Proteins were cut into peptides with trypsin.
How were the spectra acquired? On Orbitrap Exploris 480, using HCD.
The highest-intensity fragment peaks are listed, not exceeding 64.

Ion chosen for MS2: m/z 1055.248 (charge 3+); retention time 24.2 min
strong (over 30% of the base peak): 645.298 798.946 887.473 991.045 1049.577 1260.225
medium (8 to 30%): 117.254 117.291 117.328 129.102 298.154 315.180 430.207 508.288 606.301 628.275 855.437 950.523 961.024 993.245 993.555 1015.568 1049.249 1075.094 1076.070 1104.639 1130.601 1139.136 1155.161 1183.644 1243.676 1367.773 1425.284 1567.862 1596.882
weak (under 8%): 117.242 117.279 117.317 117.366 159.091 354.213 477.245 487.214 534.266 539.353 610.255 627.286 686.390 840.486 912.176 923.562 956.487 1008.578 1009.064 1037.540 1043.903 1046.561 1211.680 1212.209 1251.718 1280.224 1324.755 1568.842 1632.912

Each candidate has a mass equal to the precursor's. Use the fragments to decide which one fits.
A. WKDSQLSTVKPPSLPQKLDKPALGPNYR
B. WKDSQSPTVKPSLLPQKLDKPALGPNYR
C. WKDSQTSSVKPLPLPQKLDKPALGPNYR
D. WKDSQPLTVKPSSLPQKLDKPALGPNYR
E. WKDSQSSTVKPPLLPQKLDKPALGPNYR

D
Matches among the b and y ions: 19 for A, 19 for B, 20 for C, 26 for D and 20 for E.

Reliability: high, 99%
Identified fragments: {"606.301": "y5", "887.473": "y8", "1015.568": "y9", "508.288": "y9^2", "1130.601": "y10", "1243.676": "y11", "686.390": "y12^2", "1596.882": "y14", "798.946": "y14^2", "991.045": "y18^2", "1104.639": "y20^2", "1155.161": "y21^2", "1211.680": "y22^2", "1260.225": "y23^2", "1367.773": "y25^2", "912.176": "y25^3", "1425.284": "y26^2", "950.523": "y26^3", "315.180": "b2", "430.207": "b3", "645.298": "b5", "855.437": "b7", "956.487": "b8", "1183.644": "b10", "1567.862": "b14", "961.024": "b17^2", "1075.094": "b19^2", "1139.136": "b20^2", "1251.718": "y23-NH3^2", "298.154": "b2-NH3", "627.286": "b5-H2O", "628.275": "b5-NH3", "1037.540": "b9-H2O", "1008.578": "b18-H2O^2", "1009.064": "b18-NH3^2", "1049.249": "parent-H2O^3", "1049.577": "parent-NH3^3", "354.213": "internal PQK", "539.353": "internal PLTVK", "159.091": "imm(W)"}